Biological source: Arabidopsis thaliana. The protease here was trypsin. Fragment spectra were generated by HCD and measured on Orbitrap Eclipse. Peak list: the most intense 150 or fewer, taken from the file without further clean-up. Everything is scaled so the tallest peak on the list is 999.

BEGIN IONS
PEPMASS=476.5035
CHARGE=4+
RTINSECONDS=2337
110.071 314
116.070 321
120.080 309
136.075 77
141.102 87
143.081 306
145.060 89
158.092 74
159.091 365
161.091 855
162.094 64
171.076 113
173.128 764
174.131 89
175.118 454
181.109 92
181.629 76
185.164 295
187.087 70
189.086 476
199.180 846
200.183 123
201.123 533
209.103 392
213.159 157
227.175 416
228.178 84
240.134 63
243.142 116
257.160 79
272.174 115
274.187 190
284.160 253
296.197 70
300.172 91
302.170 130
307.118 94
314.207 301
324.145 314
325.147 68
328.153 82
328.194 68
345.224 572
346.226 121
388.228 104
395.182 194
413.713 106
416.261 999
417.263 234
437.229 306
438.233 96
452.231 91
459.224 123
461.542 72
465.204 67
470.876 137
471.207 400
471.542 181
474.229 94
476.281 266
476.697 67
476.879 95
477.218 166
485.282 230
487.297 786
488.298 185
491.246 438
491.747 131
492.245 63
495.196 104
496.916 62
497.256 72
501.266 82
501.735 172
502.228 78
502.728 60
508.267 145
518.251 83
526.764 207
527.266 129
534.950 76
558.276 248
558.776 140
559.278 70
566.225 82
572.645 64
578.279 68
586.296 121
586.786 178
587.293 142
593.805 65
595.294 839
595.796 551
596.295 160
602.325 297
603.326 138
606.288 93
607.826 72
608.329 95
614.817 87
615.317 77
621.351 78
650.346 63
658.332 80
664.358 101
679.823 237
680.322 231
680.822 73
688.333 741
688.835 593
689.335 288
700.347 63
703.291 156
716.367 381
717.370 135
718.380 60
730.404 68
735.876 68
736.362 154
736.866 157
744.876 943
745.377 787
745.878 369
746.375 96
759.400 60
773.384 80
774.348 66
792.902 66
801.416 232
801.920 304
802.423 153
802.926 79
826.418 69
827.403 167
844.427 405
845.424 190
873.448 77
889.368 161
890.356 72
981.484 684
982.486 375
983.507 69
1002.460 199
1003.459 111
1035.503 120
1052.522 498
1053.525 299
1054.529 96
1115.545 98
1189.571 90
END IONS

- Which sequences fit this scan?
  TSLILWHAHQNDAAAVR
Confidence: almost certain

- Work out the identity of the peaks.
  416.261 y4, 744.876 y13^2+, 161.091 a2, 199.180 LI-28 internal, 595.294 y11^2+, 745.377 y13^2+ 13C, 487.297 y5, 173.128 SL-28 internal, 688.333 y12^2+, 981.484 y9, 688.835 y12^2+ 13C, 345.224 y3, 595.796 y11^2+ 13C, 201.123 SL internal, 1052.522 y10, 189.086 b2, 175.118 y1, 491.246 y9^2+, 227.175 LI internal, 844.427 y8, 209.103 HA internal, 716.367 y7, 982.486 y9 13C, 745.878 y13^2+ 13C2, 159.091 imm W, 110.071 imm H, 324.145 WH internal, 437.229 LWH internal, 143.081 AA internal, 801.920 y14^2+ 13C, 314.207 SLI internal, 1053.525 y10 13C, 602.325 y6, 689.335 y12^2+ 13C2, 284.160 b3-18, 679.823 y12-17^2+, 417.263 y4 13C, 801.416 y14^2+, 680.322 y12-17^2+ 13C, 526.764 y10^2+, 395.182 WHA internal, 274.187 y2, 845.424 y8 13C, 488.298 y5 13C, 586.786 y11-17^2+, 827.403 y8-17, 596.295 y11^2+ 13C2, 736.866 y13-17^2+ 13C, 736.362 y13-17^2+, 802.423 y14^2+ 13C2, 508.267 LWHA internal, 603.326 y6 13C, 717.370 y7 13C, 491.747 y9^2+ 13C, 302.170 b3, 527.266 y10^2+ 13C, 459.224 y12^3+, 200.183 LI-28 internal 13C, 346.226 y3 13C, 1035.503 y10-17, 272.174 LW-28 internal, 171.076 b2-18, 413.713 y8-18^2+, 495.196 HQND internal, 746.375 y13^2+ 13C3, 1054.529 y10 13C2, 438.233 LWH internal 13C, 181.109 HA-28 internal, 300.172 LW internal, 1189.571 y11, 174.131 SL-28 internal 13C, 228.178 LI internal 13C, 518.251 y10-17^2+, 802.926 y14^2+ 13C3, 257.160 y2-17, 158.092 y1-17, 680.822 y12-17^2+ 13C2, 296.197 SLI-18 internal, 826.418 y8-18, 325.147 WH internal 13C, 735.876 y13-18^2+, 328.194 y3-17, 792.902 y14-17^2+, 162.094 a2 13C, 700.347 b12-17^2+, 492.245 y9^2+ 13C2, 496.916 y13^3+, 718.380 y7 13C2